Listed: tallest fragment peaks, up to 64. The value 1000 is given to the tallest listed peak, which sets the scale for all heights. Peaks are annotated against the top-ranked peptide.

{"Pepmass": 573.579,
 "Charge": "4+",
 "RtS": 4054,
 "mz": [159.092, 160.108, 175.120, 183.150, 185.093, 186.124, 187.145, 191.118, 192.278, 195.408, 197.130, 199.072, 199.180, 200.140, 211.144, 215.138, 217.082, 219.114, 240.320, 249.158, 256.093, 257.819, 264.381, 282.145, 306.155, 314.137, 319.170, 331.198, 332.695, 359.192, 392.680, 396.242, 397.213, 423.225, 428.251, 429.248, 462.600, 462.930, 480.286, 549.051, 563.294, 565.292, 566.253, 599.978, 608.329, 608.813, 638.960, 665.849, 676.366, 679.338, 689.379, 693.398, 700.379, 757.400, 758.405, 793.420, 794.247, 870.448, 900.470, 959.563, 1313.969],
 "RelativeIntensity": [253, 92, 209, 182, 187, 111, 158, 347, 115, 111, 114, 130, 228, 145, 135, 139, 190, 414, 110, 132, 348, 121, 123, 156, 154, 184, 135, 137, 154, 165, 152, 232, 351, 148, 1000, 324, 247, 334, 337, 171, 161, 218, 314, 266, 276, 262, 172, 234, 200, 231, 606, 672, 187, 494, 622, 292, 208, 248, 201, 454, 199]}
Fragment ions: 331.198 [y3 +PSK]; 428.251 [y4 +P]; 396.242 [y7++ +HLL]; 959.563 [y9 +PA]; 480.286 [y9++]; 693.398 [y13++]; 462.600 [y13+++]; 332.695 [b6++]; 793.420 [b7 +E]; 397.213 [b7++]; 211.144 [b2-NH3]; 282.145 [int(PPS)]; 306.155 [int(PAH)]; 314.137 [int(PSE)]; 462.930 [y13+++ isotope]
Top hit: VKLEGHELPSELPAHLLPPSK - fairly high, 90%
Theoretical neutral mass: 2290.2685 Da
Bond coverage: 7 of 20
Order not fixed by the main ion series: V1-H6, P9-L12, P13-A14, H15-L17, P19-K21

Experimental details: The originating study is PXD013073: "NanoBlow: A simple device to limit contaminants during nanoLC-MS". The sample comes from Mus musculus. Sample details: material: brain tryptic digest; dose: 100 ng peptide injected. Peptides were generated by digestion with trypsin. Instrument = Q Exactive; fragmentation = HCD.